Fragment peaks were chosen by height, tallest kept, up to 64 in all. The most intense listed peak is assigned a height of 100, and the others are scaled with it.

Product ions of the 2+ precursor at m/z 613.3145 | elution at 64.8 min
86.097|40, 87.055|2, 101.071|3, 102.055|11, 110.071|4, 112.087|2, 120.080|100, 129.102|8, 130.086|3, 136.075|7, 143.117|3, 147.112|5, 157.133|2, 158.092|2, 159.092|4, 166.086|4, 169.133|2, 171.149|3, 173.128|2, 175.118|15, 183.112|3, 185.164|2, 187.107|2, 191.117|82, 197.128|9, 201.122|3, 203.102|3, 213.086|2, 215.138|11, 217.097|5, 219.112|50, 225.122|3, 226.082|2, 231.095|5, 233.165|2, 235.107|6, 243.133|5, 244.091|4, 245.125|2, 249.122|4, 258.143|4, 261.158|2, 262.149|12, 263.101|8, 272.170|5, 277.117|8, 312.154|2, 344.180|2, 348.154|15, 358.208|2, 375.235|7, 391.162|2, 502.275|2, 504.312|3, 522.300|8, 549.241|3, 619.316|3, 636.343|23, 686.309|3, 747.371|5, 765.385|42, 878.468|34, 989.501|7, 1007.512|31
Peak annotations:
175.12	y(1) +R
262.15	y(2) +S
375.24	y(3) +L
522.30	y(4) +F
636.34	y(5) +N
765.39	y(6) +E
878.47	y(7) +I
1007.51	y(8) +E
219.11	b(2) +AF
348.15	b(3) +E
158.09	y(1)-NH3
245.13	y(2)-NH3
358.21	y(3)-NH3
619.32	y(5)-NH3
747.37	y(6)-H2O
989.50	y(8)-H2O
686.31	b(6)-H2O
191.12	a(2)
173.13	internal LS-CO
183.11	internal LS-H2O
201.12	internal LS
215.14	internal EI-CO
225.12	internal EI-H2O
226.08	internal EN-H2O
233.17	internal FL-CO
243.13	internal EI
244.09	internal EN
249.12	internal FE-CO
261.16	internal FL
277.12	internal FE
391.16	internal ENF
86.10	immonium L/I
87.06	immonium N
102.06	immonium E
112.09	immonium R-NH3
120.08	immonium F
Match: AFEIENFLSR
Estimated confidence: 99%
PTMs: none
Molecular formula: C56H84N14O17
Mass error: +0.5 ppm
Backbone bonds with an ion: 8 of 9
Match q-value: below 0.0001
Source protein: Prolyl 4-hydroxylase alpha subunit domain-containing protein (PTTT1_LOCUS43885, A0A8J9X757)
Observed mass: 1224.614 Da

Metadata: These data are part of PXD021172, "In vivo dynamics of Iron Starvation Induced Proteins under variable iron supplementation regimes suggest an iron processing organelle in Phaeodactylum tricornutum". Sample source (organism): Phaeodactylum tricornutum. Recorded for this sample: material: cells. The proteins had been digested by trypsin. MS/MS acquired on Q Exactive Plus.